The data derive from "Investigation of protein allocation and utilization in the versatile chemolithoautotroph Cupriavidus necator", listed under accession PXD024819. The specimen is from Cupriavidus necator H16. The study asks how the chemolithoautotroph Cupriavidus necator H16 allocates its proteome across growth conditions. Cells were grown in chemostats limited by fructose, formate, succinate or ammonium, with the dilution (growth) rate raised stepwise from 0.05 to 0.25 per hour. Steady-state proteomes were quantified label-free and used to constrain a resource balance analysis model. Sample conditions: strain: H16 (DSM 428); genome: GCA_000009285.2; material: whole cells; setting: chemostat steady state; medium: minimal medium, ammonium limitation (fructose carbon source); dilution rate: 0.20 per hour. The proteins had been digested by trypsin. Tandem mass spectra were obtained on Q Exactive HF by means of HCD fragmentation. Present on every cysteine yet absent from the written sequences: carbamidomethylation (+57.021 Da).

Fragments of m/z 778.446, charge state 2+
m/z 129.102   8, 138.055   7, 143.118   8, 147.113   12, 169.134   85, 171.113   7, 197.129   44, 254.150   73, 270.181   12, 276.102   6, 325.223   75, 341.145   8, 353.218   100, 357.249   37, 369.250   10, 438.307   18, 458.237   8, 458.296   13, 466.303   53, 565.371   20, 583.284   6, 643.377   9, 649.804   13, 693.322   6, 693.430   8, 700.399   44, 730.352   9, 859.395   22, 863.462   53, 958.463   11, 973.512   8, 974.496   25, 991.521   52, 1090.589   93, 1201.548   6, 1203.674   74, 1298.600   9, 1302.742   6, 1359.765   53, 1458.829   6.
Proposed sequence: PVGVIVQYGGQTPLK
Estimated confidence: confident, 99%
Modified residues: none
Molecular formula: C72H118N18O20
Monoisotopic mass: 1554.8770 Da
Intensity explained: 89%
Source protein: Carbamoyl phosphate synthase large chain (carB2, Q0K8Y0)
Species: Cupriavidus necator
Peak annotations: b4 (353.218), y10 (1090.589), a2 (169.134), a4 (325.223), y11 (1203.674), b3 (254.150), y8 (863.462), y13 (1359.765), b5 (466.303), y9 (991.521), b2 (197.129), y7 (700.399), y3 (357.249), y9-17 (974.496), b6 (565.371), a5 (438.307), y4 (458.296), int GVI (270.181), y1 (147.113), int VGVI (369.250), y6 (643.377), b7 (693.430), y1-18 (129.102), y9-18 (973.512), y12 (1302.742), y14 (1458.829)